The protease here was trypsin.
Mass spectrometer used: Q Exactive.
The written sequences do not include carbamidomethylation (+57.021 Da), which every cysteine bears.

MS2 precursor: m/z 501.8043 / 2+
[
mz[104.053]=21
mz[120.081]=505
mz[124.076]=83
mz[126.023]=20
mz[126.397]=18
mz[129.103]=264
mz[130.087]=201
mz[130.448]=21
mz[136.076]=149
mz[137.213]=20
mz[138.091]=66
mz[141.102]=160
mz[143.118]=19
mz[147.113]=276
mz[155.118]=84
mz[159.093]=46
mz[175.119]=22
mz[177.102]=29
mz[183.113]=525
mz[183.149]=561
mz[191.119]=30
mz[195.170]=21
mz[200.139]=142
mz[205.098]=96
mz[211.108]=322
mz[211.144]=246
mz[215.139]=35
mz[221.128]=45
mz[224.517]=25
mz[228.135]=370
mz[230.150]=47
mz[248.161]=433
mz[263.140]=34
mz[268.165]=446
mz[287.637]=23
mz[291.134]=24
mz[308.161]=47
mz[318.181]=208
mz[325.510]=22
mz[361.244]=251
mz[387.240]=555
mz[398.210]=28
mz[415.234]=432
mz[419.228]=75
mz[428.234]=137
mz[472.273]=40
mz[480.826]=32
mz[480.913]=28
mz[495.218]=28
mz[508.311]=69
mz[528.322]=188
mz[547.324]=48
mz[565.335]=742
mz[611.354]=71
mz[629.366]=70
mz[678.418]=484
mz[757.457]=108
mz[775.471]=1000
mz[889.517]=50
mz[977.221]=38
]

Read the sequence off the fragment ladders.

Since the precursor at m/z 501.8043 has charge 2+, its neutral mass is 1001.594 Da.

y ions: C-terminus first, starting mass water plus a proton (19.018):
y1 147.113: +128.095 = K
y2 248.161: +101.048 = T
y3 361.244: +113.083 = L/I
y4 508.311: +147.067 = F
y5 565.335: +57.024 = G
y6 678.418: +113.083 = L/I
y7 775.471: +97.053 = P
y8 889.517: +114.046 = N
Step from the last y ion to MH+: 113.08 = L/I

We match the spectrum to INPLGFLTK, calculated mass 1001.591 Da. Telling L from I takes more than these masses.

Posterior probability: 0.99
Peak annotations:
- y7, 775.47
- y5, 565.34
- internal PL-28, 183.15
- immonium F, 120.08
- y6, 678.42
- internal PLG, 268.17
- y2, 248.16
- internal PLGF, 415.23
- b2, 228.14
- b2-17, 211.11
- y1, 147.11
- y1-18, 129.10
- y3, 361.24
- internal PL, 211.14
- internal LGF, 318.18
- y1-17, 130.09
- internal PLGFL, 528.32
- a2, 200.14
- y7-18, 757.46
- internal GF, 205.10
- internal GFLT, 419.23
- internal PLGFLT, 629.37
- y4, 508.31
- y8, 889.52
- y5-18, 547.32
- b3-17, 308.16
- y2-18, 230.15
- internal LT, 215.14
- internal GF-28, 177.10